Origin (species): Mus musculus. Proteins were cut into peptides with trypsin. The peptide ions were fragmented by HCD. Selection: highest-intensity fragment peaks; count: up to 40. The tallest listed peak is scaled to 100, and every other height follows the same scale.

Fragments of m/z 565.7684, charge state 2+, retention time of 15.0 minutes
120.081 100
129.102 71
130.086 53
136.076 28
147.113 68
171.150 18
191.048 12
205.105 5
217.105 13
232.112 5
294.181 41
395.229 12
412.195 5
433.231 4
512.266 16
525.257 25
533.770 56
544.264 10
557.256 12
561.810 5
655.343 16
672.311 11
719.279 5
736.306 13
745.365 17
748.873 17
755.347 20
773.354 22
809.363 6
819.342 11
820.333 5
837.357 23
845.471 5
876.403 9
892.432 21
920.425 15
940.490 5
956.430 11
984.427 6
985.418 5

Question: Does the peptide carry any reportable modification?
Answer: Yes, it has carbamylation on the N-terminus and oxidation on M1.

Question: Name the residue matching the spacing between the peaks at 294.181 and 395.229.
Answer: Between the peaks lies a gap of 101.048, matching threonine (T), for which the residue mass is 101.048.

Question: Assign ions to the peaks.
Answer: 147.113 [y1], 294.181 [y2], 395.229 [y3], 655.343 [y5], 940.490 [y7], 191.048 [b1], 736.306 [b5], 837.357 [b6], 984.427 [b7], 129.102 [y1-H2O], 130.086 [y1-NH3], 412.195 [b3-CH4SO], 672.311 [b5-CH4SO], 719.279 [b5-NH3], 773.354 [b6-CH4SO], 819.342 [b6-H2O], 820.333 [b6-NH3], 920.425 [b7-CH4SO], 809.363 [a6], 956.430 [a7], 533.770 [prec-CH4SO^2], 557.256 [prec-NH3^2], 120.081 [imm(F)], 136.076 [imm(Y)]

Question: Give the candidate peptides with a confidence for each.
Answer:
  [Carbamyl]-M[Oxidation]ERPYTFK (confidence 90%)

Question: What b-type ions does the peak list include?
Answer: b1, b5, b6 and b7.

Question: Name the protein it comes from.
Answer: E3 ubiquitin-protein ligase NEDD4 (Nedd4, P46935), residues 179 to 186 (other genes whose proteins hold it: 1).

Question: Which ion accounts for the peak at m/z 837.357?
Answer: At m/z 837.357: b6, corresponding to the first 6 residues (MERPYT), charge 1+.